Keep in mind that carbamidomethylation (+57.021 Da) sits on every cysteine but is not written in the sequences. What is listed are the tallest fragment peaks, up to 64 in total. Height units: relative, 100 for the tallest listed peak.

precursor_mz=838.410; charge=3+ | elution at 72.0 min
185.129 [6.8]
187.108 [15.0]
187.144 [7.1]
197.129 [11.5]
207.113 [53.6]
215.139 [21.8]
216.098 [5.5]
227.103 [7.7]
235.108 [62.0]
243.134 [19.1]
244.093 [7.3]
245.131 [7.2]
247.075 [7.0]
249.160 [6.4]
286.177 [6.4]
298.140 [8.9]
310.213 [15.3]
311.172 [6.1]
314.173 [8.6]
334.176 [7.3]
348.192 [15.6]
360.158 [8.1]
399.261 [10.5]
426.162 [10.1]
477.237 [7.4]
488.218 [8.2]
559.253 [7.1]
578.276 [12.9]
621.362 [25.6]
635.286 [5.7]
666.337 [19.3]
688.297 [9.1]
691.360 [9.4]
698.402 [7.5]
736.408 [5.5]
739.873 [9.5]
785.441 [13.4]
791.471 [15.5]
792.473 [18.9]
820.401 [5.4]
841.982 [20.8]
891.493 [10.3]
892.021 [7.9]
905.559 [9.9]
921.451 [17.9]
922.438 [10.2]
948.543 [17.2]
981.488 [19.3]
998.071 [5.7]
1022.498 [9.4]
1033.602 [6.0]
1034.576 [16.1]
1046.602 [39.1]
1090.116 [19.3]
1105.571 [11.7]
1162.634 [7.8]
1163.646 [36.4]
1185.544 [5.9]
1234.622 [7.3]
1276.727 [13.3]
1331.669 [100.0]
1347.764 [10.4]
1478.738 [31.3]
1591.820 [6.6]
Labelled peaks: 1331.669 (y11), 235.108 (b2), 207.113 (a2), 1478.738 (y12), 666.337 (y11^2+), 921.451 (y7), 348.192 (b3), 578.276 (y4), 1105.571 (y9), 739.873 (y12^2+), 691.360 (y5), 298.140 (int. PEA), 314.173 (int. IEA), 360.158 (int. DML), 477.237 (b4), 244.093 (int. GAD), 1234.622 (y10), 1591.820 (y13), 286.177 (int. AIT), 820.401 (y6)
Putative peptide: AYIEAGADMLFPEAITELHMYK - confident
Modifications: none
Explained intensity: 43%
Cleavages seen: 12 of 21
From protein: 2-methylisocitrate lyase (prpB, A0A6L9JPB6)
Protein positions: 176-197
Organism: Photorhabdus laumondii
Neutral mass: 2512.208 Da

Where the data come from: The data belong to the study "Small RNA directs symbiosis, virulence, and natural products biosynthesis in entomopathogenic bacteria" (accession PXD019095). Species sampled: Photorhabdus laumondii. The study examines how the Hfq-dependent small RNA ArcZ controls specialized metabolite production in entomopathogenic bacteria by base-pairing with the mRNA of the repressor HexA. Label-free proteomics of bacterial cell pellets was used alongside transcriptomics to describe the regulon. Proteins were cut into peptides with trypsin. Mass spectrometer: Q Exactive.